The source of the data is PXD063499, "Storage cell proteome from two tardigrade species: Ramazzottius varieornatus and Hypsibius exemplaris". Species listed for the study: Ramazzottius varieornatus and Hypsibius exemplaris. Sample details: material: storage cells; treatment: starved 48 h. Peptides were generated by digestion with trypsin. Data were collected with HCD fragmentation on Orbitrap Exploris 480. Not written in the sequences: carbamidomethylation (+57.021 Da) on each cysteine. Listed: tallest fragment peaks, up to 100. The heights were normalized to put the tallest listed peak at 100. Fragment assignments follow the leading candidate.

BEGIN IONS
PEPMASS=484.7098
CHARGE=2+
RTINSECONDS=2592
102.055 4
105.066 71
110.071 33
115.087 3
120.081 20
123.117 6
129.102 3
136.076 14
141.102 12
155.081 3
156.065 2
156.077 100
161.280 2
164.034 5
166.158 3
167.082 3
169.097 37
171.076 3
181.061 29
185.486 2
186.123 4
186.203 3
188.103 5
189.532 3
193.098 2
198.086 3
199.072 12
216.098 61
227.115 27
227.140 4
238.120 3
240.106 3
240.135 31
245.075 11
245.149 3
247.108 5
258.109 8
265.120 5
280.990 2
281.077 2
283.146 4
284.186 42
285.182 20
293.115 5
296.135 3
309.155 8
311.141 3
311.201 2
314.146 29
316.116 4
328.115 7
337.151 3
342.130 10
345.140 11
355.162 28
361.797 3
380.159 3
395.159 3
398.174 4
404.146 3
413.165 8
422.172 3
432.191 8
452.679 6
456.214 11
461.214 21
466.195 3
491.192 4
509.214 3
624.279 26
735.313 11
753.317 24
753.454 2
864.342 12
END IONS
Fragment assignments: y(1) at 156.077, y(2) at 227.115, y(3) at 314.146, y(4) at 461.214, y(5) at 624.279, y(6) at 753.317, b(2) at 216.098, b(3) at 345.140, y(3)-18 at 296.135, y(6)-18 at 735.313, y(7)-18^2+ at 432.191, b(2)-18 at 198.086, b(2)-17 at 199.072, b(3)-17 at 328.115, a(2) at 188.103, int QE at 258.109, int EY-28 at 265.120, int YF-28 at 283.146, int EY at 293.115, int YF at 311.141, int YFS-18 at 380.159, int YFS at 398.174, E immonium at 102.055, H immonium at 110.071, F immonium at 120.081, Y immonium at 136.076
Call: SQEYFSAH, firm, 99%
Precursor mass error: +1.5 ppm
Explained intensity: 51%
Neutral mass: 967.405 Da